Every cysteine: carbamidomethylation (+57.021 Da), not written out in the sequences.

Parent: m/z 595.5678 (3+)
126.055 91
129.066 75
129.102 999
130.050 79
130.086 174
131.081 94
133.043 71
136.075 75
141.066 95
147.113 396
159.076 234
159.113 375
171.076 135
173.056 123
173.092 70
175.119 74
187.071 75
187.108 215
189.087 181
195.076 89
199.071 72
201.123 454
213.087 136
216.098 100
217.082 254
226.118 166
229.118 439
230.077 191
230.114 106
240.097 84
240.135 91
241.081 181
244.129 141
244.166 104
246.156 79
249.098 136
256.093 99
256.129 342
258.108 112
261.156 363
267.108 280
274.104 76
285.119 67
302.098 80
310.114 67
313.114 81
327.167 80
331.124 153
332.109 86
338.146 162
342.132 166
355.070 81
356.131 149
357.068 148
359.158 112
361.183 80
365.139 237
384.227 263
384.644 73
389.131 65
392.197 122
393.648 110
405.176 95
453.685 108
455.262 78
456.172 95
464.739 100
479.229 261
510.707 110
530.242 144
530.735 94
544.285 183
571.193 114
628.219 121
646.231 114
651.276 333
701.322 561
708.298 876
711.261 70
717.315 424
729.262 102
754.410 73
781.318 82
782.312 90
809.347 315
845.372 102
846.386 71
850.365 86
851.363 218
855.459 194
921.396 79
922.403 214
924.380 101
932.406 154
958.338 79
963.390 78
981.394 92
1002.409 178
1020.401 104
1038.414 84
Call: QETDDGTGGDTGGDSMNK, probability 99%
Chemical formula: C66H105N21O35S | Monoisotopic mass: 1783.6803 Da | Mass error: +0.7 ppm | Intensity explained: 42% | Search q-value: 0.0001 | Observed mass: 1783.682 Da
Peak labels:
129.10	y1-H2O
130.09	y1-NH3
131.08	y2²⁺
147.11	y1
216.10	int(GTG)
230.08	int(GGD)
230.11	a2
240.10	b2-H2O
241.08	b2-NH3
244.13	y2-NH3
256.09	int(DGT-H2O)
258.11	b2
261.16	y2
274.10	int(DGT)
331.12	int(DGTG)
332.11	int(TDD)
342.13	b3-NH3
359.16	b3
389.13	int(TDDG)
392.20	y3
405.18	y8²⁺
453.69	y9-H2O²⁺
456.17	b4-H2O
479.23	y4
510.71	y11-H2O²⁺
628.22	b6-H2O
646.23	b6
651.28	y6
708.30	y7
729.26	b7-H2O
809.35	y8
924.38	y9
958.34	b10-H2O
963.39	y10-H2O
981.39	y10
1020.40	y11-H2O
1038.41	y11

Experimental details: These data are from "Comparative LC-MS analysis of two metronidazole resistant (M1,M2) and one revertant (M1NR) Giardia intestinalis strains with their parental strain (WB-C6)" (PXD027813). Sampled organism(s): Giardia lamblia ATCC 50803. Conditions of this sample: material: trophozoite cells; medium: TYI-S-33; strain: WB-C6; genotype: parental, metronidazole sensitive. Peptides were produced with trypsin as the protease. The spectra come from Q Exactive Plus, and fragmentation was by HCD.